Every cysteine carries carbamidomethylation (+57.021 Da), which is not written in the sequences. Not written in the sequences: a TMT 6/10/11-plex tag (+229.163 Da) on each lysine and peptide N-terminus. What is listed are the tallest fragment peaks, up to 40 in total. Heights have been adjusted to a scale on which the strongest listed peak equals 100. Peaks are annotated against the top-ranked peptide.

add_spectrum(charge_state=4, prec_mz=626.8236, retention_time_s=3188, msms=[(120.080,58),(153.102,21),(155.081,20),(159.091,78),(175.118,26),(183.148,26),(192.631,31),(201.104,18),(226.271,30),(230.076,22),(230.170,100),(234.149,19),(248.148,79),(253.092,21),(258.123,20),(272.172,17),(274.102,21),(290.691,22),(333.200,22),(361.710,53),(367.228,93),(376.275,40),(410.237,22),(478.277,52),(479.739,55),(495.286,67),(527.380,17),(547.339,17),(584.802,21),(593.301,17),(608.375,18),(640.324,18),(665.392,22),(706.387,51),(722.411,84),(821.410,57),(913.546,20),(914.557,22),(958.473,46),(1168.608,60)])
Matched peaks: 175.118: y1; 478.277: y4; 593.301: y5; 706.387: y6; 821.410: y7; 958.473: y8; 479.739: y8(2+); 1168.608: y10; 584.802: y10(2+); 367.228: b1; 495.286: b2; 248.148: b2(2+); 608.375: b3; 665.392: b4; 333.200: b4(2+); 722.411: b5; 361.710: b5(2+); 410.237: b6(2+); 640.324: y11-H2O(2+); 155.081: internal GP; 253.092: internal HD; 258.123: internal WA; 120.080: immonium F; 159.091: immonium W; 230.170: whole tag
Shortlist: {"HQLGGPMWAEPIHDLDFVGR": "confident"}
Calculated mass: 2503.2633 Da; Precursor error: +0.8 ppm; Share of listed intensity explained: 77%; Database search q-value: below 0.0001; Organism: Homo sapiens; Order not shown by the fragments: M7-E10, P11-I12, F17-G19

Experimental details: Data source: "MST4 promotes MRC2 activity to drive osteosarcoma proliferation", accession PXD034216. Sample organism: Homo sapiens. Experimental condition: strain: SaOS-2; material: osteosarcoma cells; tmt mix: MST4 overexpression and empty vector control, three replicates each. Proteins were digested with trypsin. Mass spectrometer: Orbitrap Fusion. Fragmentation method: HCD.